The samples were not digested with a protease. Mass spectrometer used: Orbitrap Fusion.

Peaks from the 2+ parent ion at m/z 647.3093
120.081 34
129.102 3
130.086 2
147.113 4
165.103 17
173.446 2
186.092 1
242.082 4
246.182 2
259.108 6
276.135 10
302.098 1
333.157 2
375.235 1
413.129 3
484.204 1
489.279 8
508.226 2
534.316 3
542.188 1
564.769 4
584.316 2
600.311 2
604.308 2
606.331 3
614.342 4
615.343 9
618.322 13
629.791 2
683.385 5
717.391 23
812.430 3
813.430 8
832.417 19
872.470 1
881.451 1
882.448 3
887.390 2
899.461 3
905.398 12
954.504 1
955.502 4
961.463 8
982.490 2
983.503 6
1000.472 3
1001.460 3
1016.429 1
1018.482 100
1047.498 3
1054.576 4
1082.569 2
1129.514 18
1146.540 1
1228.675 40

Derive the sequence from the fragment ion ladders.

For the precursor at m/z 647.3093 in charge state 2+, the neutral mass is 1292.604 Da.

y series, read from the C-terminus, starting from water plus a proton (19.018):
y ion 375.235: +356.217 = an unassigned stretch
y ion 489.279: +114.044 = N
y ion 618.322: +129.043 = E
y ion 717.391: +99.069 = V
y ion 832.417: +115.026 = D
y ion 961.463: +129.046 = E
y ion 1018.482: +57.019 = G
y ion 1146.540: +128.058 = Q
Subtracting the last y ion from MH+: 147.07 = F

From a start of one proton (1.007), the b ions read from the N-terminal end:
b2 276.135: +275.128 = a gap that could be F + Q, or K + M(+15.99)
b3 333.157: +57.022 = G

Partial sequence: FQGEDVEN<356.217>.

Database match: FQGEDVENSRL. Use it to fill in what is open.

356.217 = SRL (calculated 356.217)
Peptide mass: 1292.600 Da (calculated).

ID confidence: secure
Annotated peaks: [(120.081, "Imm-F"), (259.108, "b2-17"), (276.135, "b2"), (302.098, "internal GED"), (333.157, "b3"), (375.235, "y3"), (489.279, "y4"), (564.769, "y10-18^2"), (600.311, "y5-18"), (618.322, "y5"), (717.391, "y6"), (832.417, "y7"), (961.463, "y8"), (1000.472, "y9-18"), (1001.460, "y9-17"), (1018.482, "y9"), (1129.514, "y10-17"), (1146.540, "y10")]
Probably co-isolated: RVQEAVESM[+15.9949]VK, 2+, precursor 646.34. Ions: y1 147.113, y2 246.182, b5 584.316, b6 683.385, b7 812.430, b8 899.461